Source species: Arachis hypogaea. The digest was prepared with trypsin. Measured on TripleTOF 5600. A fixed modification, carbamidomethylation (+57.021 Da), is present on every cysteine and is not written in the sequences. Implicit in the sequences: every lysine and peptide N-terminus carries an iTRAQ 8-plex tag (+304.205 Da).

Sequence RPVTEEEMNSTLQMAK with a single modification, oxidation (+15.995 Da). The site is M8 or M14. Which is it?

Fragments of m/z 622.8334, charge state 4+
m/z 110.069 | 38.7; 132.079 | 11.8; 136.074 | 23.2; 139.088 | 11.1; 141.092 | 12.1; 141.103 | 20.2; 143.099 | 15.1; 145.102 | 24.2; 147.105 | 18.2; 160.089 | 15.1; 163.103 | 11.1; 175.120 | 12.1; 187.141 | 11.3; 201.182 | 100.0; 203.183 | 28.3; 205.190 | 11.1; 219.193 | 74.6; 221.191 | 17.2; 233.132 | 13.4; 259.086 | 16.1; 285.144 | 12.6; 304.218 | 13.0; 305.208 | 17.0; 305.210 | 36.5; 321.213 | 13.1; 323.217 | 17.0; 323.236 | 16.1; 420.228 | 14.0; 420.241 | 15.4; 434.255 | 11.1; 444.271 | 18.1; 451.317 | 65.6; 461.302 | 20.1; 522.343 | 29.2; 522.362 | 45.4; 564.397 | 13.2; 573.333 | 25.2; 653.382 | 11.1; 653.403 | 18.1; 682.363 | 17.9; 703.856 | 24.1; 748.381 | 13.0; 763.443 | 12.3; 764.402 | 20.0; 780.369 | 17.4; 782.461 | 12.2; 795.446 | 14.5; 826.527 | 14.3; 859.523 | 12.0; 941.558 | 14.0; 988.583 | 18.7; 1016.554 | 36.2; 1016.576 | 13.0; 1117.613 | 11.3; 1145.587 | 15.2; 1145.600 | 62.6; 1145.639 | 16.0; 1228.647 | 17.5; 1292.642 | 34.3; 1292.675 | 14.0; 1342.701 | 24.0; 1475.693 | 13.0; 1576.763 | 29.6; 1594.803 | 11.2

Site = M8; peptide = RPVTEEEM[Oxidation]NSTLQMAK. Placement on M8 fits y3 at 653.403, b9^2 at 703.856 and b8 at 1292.642; placement on M14 does not.

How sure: secure, 99%
Annotation: 444.271 b5^2, 451.317 y1, 522.362 y2, 653.403 y3, 703.856 b9^2, 988.583 a6, 1016.576 b6, 1145.639 b7, 1292.642 b8, 1342.701 b9-CH4SO, 1576.763 b11-H2O, 1594.803 b11